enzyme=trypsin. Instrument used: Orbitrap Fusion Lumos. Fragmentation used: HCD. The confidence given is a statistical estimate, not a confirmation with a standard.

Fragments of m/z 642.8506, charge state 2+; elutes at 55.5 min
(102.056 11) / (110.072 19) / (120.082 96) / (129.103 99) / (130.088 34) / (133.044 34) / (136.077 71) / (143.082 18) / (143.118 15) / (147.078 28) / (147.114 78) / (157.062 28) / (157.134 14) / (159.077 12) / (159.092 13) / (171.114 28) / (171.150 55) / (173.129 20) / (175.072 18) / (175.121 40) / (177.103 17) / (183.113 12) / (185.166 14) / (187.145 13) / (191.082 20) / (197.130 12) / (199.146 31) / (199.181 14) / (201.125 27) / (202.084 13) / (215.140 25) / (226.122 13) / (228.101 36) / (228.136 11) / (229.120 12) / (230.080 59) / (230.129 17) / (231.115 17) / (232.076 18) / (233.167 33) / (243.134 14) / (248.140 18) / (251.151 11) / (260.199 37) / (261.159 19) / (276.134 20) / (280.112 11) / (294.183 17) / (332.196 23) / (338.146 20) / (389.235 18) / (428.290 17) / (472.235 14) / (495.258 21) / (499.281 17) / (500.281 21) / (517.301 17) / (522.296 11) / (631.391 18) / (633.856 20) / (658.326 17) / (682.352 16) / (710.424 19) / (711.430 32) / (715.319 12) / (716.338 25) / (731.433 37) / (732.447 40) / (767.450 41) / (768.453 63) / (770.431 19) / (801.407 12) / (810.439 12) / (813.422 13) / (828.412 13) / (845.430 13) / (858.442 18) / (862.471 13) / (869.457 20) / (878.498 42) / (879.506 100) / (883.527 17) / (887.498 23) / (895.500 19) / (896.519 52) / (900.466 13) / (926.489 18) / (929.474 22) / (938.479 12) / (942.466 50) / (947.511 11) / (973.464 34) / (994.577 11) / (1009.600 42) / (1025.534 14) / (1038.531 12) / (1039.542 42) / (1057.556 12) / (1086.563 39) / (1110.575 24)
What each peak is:
  129.103 y1-H2O
  130.088 y1-NH3
  136.077 imm Y
  147.114 y1
  171.150 a2
  199.146 b2
  201.125 y2-NH3
  332.196 y3
  495.258 y4
  658.326 y5
  858.442 y7
  973.464 y8
  1086.563 y9
Best hit: VVIDSLYYNAK
Match confidence: 0.99
Other contenders: n/a
Mods: none; Formula: C60H93N13O18; Theoretical neutral mass: 1283.6762 Da; Precursor error: +8.2 ppm; Precursor neutral mass: 1283.687 Da